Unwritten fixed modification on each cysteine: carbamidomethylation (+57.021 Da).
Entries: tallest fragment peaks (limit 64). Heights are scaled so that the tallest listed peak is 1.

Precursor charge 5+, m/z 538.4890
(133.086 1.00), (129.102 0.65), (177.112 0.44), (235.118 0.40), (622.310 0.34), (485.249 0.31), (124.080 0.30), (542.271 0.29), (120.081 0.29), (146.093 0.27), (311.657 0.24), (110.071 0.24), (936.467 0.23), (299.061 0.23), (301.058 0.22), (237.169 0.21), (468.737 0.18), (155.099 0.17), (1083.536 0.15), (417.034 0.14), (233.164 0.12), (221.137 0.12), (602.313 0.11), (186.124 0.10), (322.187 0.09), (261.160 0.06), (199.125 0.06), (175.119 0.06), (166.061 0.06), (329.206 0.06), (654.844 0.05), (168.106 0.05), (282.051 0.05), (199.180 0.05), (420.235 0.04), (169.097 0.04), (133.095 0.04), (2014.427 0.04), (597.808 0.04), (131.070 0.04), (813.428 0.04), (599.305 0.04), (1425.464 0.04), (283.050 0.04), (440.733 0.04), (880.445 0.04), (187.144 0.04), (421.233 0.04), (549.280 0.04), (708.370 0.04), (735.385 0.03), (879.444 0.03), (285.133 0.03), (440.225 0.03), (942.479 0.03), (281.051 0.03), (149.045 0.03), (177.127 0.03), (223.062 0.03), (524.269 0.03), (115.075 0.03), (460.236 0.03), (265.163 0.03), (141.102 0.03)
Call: GKPHFTLEGHKFLIFGGSIHYFR 0.90
Elemental formula: C130H186N34O29 | Calculated monoisotopic mass: 2687.4125 Da | Mass error: -1.4 ppm | Protein match: Beta-galactosidase-1-like protein 3 (GLB1L3, Q8NCI6) | Location: 76-98 | Organism: Homo sapiens | Measured neutral mass: 2687.409 Da
Peaks accounted for: {"175.119": "y1", "322.187": "y2", "485.249": "y3", "622.310": "y4", "311.657": "y4++", "735.385": "y5", "879.444": "y7", "440.225": "y7++", "936.467": "y8", "468.737": "y8++", "1083.536": "y9", "542.271": "y9++", "186.124": "b2", "420.235": "b4", "169.097": "b2-NH3", "265.163": "b3-H2O", "133.086": "b3-H2O++", "233.164": "internal FL-CO", "235.118": "internal PH", "261.160": "internal FL", "285.133": "internal HF", "110.071": "immonium H", "120.081": "immonium F", "880.445": "y7 13C"}

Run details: The sample under study is from Homo sapiens. Digestion of the proteins employed trypsin. Fragmentation type: HCD.